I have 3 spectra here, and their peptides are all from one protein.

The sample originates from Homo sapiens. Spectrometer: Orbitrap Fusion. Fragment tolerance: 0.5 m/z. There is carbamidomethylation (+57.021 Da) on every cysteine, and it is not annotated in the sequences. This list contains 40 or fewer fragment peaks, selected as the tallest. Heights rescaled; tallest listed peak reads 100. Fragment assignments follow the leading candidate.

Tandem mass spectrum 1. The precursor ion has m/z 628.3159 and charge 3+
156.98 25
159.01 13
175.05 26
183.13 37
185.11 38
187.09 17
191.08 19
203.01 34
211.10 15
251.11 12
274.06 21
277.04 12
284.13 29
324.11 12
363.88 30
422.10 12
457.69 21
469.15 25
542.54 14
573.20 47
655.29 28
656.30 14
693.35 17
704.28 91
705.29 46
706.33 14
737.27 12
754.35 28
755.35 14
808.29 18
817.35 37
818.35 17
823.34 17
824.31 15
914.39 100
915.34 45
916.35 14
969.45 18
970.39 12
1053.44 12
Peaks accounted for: y1 +R[Label:13C(6)15N(4)] (185.11), y2 +V (284.13), y4 +CE (573.20), y5 +M (704.28), y6 +L (817.35), y7 +P (914.39), y7^2 (457.69), b4 (469.15), b5 +W (655.29), b6 +V (754.35), b8 +SQ (969.45), b7-18 (823.34), a2 (191.08), W immonium (159.01), b5 isotope (656.30), y5 isotope (705.29), b6 isotope (755.35), y6 isotope (818.35), y7 isotope (915.34), b8 isotope (970.39)
Peptide: AFIHWVSQPLMCEVR[Label:13C(6)15N(4)], probability 0.99

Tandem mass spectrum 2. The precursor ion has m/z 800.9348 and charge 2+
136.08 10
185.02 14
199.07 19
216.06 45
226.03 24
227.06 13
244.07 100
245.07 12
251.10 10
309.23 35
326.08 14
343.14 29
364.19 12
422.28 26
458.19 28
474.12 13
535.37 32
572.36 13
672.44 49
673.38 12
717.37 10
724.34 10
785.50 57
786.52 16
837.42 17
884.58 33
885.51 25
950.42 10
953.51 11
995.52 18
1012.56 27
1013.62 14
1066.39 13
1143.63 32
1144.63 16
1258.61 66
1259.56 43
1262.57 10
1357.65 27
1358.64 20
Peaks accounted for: y3 +GPK[Label:13C(6)15N(2)] (309.23), y4 +L (422.28), y5 +L (535.37), y6 +H (672.44), y7 +L (785.50), y8 +V (884.58), y9 +Q (1012.56), y10 +M (1143.63), y10^2 (572.36), y11 +D (1258.61), y12 +V (1357.65), b2 +NE (244.07), b3 +V (343.14), b4 +D (458.19), b6 +MQ (717.37), b9 +VLH (1066.39), y9-17 (995.52), b2-18 (226.03), b3-17 (326.08), a2 (216.06), y6 isotope (673.38), y7 isotope (786.52), y9 isotope (1013.62), y10 isotope (1144.63), y11 isotope (1259.56), y12 isotope (1358.64)
Peptide: NEVDMQVLHLLGPK[Label:13C(6)15N(2)], probability 0.99

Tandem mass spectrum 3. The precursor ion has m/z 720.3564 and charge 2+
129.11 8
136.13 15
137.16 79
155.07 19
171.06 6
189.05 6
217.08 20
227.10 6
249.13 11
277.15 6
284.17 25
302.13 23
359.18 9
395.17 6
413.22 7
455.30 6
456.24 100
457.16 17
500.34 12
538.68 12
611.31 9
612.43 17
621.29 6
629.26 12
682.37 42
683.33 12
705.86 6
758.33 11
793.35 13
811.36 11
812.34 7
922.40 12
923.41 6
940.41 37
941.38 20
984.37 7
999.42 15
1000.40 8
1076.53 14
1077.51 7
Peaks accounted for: y1 +K[Label:13C(6)15N(2)] (155.07), y2 +F (302.13), y3 +G (359.18), y4 +P (456.24), y6 +PE (682.37), y7 +E (811.36), y8 +E (940.41), y9 +K[Label:13C(6)15N(2)] (1076.53), y9^2 (538.68), y10^2 +F (612.43), b2 +TD (217.08), b4 +FK[Label:13C(6)15N(2)] (500.34), b5 +E (629.26), b6 +E (758.33), b8 +PE (984.37), y1-18 (137.16), y2-18 (284.17), y7-18 (793.35), y8-18 (922.40), b5-18 (611.31), a2 (189.05), y4 isotope (457.16), y6 isotope (683.33), y7 isotope (812.34), y8 isotope (941.38), y9 isotope (1077.51)
Peptide: TDFK[Label:13C(6)15N(2)]EEPEPGFK[Label:13C(6)15N(2)], probability 0.99

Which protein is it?
Glutamine--tRNA ligase (QARS1, P47897).

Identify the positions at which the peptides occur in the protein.
NEVDMQVLHLLGPK (167-180), TDFKEEPEPGFK (617-628), AFIHWVSQPLMCEVR (676-690).

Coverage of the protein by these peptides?
Residue count: 41 covered of 775 total (5%).